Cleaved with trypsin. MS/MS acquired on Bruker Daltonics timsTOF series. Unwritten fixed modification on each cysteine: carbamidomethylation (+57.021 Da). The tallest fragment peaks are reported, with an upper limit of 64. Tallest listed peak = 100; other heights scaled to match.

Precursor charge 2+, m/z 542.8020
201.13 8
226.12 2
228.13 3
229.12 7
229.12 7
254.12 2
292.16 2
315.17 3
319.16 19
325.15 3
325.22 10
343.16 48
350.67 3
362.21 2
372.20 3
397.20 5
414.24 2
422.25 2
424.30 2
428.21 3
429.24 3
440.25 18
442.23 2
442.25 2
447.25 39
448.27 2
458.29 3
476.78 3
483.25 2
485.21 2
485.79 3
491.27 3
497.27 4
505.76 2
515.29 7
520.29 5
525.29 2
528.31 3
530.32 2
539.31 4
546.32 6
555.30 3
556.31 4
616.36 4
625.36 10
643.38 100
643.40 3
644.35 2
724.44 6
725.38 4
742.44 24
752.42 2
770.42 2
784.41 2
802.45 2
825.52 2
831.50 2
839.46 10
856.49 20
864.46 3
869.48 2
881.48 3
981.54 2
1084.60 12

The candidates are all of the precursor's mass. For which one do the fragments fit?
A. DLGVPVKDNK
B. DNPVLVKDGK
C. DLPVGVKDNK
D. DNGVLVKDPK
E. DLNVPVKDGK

Best fit: E

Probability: 0.99
Fragment annotation:
| m/z | ion |
|---|---|
| 319.16 | y3 |
| 447.25 | y4 |
| 546.32 | y5 |
| 643.38 | y6 |
| 742.44 | y7 |
| 856.49 | y8 |
| 229.12 | b2 |
| 343.16 | b3 |
| 442.23 | b4 |
| 881.48 | b8 |
| 429.24 | y4-18 |
| 528.31 | y5-18 |
| 625.36 | y6-18 |
| 724.44 | y7-18 |
| 839.46 | y8-17 |
| 476.78 | y9-17^2 |
| 325.15 | b3-18 |
| 864.46 | b8-17 |
| 201.13 | a2 |
| 315.17 | a3 |
| 414.24 | a4 |
| 1084.60 | precursor |
| 228.13 | int. LN |
| 325.22 | int. PVK |
| 440.25 | int. PVKD |
| 497.27 | int. PVKDG |